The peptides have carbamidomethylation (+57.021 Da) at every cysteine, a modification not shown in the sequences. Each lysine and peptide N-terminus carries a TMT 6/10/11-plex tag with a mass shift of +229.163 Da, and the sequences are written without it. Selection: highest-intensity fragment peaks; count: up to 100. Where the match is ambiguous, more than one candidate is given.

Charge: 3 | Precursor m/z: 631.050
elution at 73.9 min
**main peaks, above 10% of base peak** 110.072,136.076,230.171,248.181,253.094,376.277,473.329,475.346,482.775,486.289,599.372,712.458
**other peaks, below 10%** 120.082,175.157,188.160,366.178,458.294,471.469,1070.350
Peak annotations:
  110.072 imm. H
  230.171 intact tag
  253.094 int. HD
  366.178 int. LHD
  376.277 y1
  458.294 a3
  473.329 y2
  482.775 b7^2+
  486.289 b3
  599.372 b4
  712.458 b5
Match: GQALLHDLILDPK - 0.99
Calculated monoisotopic mass: 1890.1344 Da; Explained intensity: 83%; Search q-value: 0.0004; Protein: Protein leg1a (leg1a, A5PF61); Measured neutral mass: 1890.128 Da

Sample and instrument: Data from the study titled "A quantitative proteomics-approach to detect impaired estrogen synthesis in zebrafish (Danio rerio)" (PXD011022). In terms of species, the sample is from Danio rerio. Conditions of this sample: material: testis; time: 21 days exposure. The digest was prepared with trypsin. These spectra were measured on Q Exactive.